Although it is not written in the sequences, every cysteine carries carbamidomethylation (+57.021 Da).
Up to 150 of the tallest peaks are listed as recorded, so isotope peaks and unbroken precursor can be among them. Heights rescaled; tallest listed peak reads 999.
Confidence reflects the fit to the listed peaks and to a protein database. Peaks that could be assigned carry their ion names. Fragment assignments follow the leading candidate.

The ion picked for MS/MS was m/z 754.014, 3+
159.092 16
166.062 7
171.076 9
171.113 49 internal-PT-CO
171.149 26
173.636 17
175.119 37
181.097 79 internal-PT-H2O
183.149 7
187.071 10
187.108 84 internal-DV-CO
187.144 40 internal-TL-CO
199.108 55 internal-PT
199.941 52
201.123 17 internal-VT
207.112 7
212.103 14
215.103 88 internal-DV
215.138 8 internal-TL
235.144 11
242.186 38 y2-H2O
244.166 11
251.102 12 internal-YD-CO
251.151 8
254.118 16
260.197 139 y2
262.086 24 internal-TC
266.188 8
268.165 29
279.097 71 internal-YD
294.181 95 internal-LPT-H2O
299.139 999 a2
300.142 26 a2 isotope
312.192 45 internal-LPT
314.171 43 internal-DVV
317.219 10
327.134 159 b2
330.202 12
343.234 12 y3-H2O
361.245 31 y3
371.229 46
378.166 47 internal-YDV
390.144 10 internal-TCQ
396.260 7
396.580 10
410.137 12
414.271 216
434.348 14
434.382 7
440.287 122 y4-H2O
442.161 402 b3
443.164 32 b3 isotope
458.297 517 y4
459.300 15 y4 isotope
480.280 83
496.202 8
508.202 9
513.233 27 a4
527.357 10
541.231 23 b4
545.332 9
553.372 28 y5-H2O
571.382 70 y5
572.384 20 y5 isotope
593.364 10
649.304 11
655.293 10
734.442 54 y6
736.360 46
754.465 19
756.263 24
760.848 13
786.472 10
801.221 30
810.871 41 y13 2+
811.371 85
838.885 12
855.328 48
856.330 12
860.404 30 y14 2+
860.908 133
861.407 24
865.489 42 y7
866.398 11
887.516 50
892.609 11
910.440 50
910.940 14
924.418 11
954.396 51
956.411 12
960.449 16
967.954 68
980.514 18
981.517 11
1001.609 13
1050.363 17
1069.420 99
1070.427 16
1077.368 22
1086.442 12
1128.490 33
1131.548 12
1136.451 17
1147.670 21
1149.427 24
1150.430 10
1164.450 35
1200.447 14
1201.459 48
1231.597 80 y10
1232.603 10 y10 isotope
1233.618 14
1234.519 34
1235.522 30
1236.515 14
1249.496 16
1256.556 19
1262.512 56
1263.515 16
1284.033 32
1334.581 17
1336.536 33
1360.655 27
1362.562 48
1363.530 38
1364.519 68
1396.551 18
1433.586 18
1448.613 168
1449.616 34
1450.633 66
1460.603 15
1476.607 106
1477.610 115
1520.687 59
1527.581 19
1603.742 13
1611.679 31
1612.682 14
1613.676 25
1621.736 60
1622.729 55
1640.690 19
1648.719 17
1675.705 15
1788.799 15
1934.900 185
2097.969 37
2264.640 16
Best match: YYDVVTCQTQDMYLPTLK and a sodium ion in place of a proton (+21.982 Da), position not fixed by the fragments - 90%
Observed mass: 2259.020 Da

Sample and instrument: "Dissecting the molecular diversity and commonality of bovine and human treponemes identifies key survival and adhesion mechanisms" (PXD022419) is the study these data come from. Conditions of this sample: organism: Treponema phagedenis; material: cell pellet. The digesting enzyme was trypsin. For these measurements the instrument was Q Exactive.